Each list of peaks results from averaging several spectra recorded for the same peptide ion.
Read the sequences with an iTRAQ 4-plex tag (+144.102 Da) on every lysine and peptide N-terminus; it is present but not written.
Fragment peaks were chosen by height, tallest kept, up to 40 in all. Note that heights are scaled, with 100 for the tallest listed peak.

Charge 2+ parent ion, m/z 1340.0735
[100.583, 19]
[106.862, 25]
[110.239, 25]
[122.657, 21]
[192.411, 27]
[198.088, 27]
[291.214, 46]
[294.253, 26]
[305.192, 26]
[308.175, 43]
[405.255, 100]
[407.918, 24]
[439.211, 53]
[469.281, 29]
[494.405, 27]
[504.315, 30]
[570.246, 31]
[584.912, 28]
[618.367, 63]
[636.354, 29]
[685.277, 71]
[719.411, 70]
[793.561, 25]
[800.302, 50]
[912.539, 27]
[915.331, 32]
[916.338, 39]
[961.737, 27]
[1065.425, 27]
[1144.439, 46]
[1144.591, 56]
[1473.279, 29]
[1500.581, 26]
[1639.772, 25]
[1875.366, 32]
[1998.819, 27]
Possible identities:
#1 YMMDDDNNM[Oxidation]MNPDNVTNVNK - 55%
#2 YMMDDDNNMM[Oxidation]NPDNVTNVNK - 45%
Identified fragments (top candidate):
y2+: 405.255
b4+: 685.277
y5+: 719.411
y4+: 618.367
y9+: 1144.591
b2+: 439.211
b5+: 800.302
y1+: 291.214
b1+: 308.175
b6+: 915.331
b3+: 570.246
y3+: 504.315

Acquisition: The biological source of the sample is Plasmodium falciparum. Ion dissociation was performed by HCD.